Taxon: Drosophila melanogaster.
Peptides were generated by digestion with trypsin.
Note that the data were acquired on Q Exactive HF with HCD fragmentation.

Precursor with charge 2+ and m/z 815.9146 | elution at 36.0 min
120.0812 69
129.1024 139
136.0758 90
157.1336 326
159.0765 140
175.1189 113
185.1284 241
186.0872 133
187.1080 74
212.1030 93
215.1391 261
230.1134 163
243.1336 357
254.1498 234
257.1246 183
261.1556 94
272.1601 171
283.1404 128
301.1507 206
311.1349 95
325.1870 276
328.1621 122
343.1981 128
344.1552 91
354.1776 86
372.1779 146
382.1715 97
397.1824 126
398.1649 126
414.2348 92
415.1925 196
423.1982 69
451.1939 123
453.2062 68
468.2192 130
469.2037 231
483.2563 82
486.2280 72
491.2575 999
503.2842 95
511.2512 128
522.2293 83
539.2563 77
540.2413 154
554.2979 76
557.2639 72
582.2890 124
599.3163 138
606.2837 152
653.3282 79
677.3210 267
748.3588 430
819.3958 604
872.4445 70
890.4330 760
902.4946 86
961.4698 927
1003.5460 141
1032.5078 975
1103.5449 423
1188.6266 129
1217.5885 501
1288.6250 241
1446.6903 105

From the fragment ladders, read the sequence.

Precursor (2+) at m/z 815.9146: neutral mass 1629.815 Da.

Stepping through the y ions from the C-terminus, beginning from water plus a proton (19.018):
y1 175.1189: +156.1011 = R
y 491.2575: +316.1386 = a gap of unknown composition
y 606.2837: +115.0262 = D
y 677.3210: +71.0373 = A
y 748.3588: +71.0378 = A
y 819.3958: +71.0370 = A
y 890.4330: +71.0372 = A
y 961.4698: +71.0368 = A
y 1032.5078: +71.0380 = A
y 1103.5449: +71.0371 = A
y 1217.5885: +114.0436 = N
y 1288.6250: +71.0365 = A
y 1446.6903: +158.0653 = maybe A + S, or G + T; order not shown
Last y -> MH+ (whole peptide): 184.13 = maybe A + L/I; order not shown

For the b series, read from the N-terminus and start from a proton (1.007):
b2 185.1284: +184.1211 = maybe A + L/I; order not shown
b3 272.1601: +87.0317 = S
b4 343.1981: +71.0380 = A
b5 414.2348: +71.0367 = A
b7 599.3163: +185.0815 = maybe A + N, or G + Q; order not shown

The steps fix [gap 184.1211]SAANAAAAAAAD[gap 316.1386]R, where a mass stands for residues that they leave open.

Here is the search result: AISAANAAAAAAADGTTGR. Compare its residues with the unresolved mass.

AI weighs 184.121, for the gap of 184.1211.
GTTG weighs 316.138, for the gap of 316.1386.
Whole peptide: calculated 1629.807 Da, measured 1629.815.

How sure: 0.99
Ion assignments: 157.1336 (a2), 159.0765 (internal-SA), 175.1189 (y1), 185.1284 (b2), 186.0872 (internal-AN), 212.1030 (internal-SAA-18), 230.1134 (internal-SAA), 254.1498 (b3-18), 257.1246 (internal-AAN), 272.1601 (b3), 325.1870 (b4-18), 328.1621 (internal-AANA), 343.1981 (b4), 344.1552 (internal-SAAN), 414.2348 (b5), 491.2575 (y5), 511.2512 (b6-17), 582.2890 (b7-17), 599.3163 (b7), 606.2837 (y6), 653.3282 (b8-17), 677.3210 (y7), 748.3588 (y8), 819.3958 (y9), 890.4330 (y10), 961.4698 (y11), 1032.5078 (y12), 1103.5449 (y13), 1217.5885 (y14), 1288.6250 (y15), 1446.6903 (y17)